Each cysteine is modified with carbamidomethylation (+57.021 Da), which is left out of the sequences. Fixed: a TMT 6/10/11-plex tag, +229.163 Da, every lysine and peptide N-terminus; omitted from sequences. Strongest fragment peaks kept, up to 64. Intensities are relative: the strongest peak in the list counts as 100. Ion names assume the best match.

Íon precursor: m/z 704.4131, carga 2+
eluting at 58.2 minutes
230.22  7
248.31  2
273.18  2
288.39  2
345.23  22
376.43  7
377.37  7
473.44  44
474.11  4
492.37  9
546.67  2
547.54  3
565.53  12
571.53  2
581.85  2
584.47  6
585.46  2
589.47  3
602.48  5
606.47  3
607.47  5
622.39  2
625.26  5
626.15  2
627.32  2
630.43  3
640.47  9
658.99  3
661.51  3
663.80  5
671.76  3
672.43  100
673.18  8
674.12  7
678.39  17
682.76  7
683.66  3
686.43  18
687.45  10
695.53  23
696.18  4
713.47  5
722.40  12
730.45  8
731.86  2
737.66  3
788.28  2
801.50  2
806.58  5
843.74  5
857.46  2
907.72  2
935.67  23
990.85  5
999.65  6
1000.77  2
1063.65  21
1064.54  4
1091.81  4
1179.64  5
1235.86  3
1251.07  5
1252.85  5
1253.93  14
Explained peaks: 376.43 -> y1; 473.44 -> y2; 547.54 -> b3-18; 565.53 -> b3; 584.47 -> y3-18; 602.48 -> y3; 678.39 -> b4; 695.53 -> precursor-18(2+); 713.47 -> y4-17; 730.45 -> y4; 806.58 -> b5; 843.74 -> y5; 935.67 -> b6; 990.85 -> y6; 1091.81 -> y7
Ranking:
- STFIQEPK (0.99)
Modified residues: only the fixed ones; Elemental formula: C59[13C]8H108N12[15N]2O18; Monoisotopic mass: 1406.8175 Da; Matched intensity: 32%; Backbone bonds with an ion: 7 of 7; Source protein: Titin (Ttn, A2ASS6); Location: 1196-1203; Precursor neutral mass: 1406.812 Da; Specificity: one end was not made by the enzyme; Residues whose order the peaks leave open: none

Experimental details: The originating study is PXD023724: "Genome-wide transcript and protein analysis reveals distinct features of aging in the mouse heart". The sample analysed here came from Mus musculus. The sample: strain: Diversity Outbred; material: heart; mixed in run: 10 mice of ages 6, 12 and 18 months, both sexes. Proteins were digested with trypsin. Instrument: Orbitrap Fusion (fragmentation by CID). The fragment scans are low resolution (about ±0.5 m/z).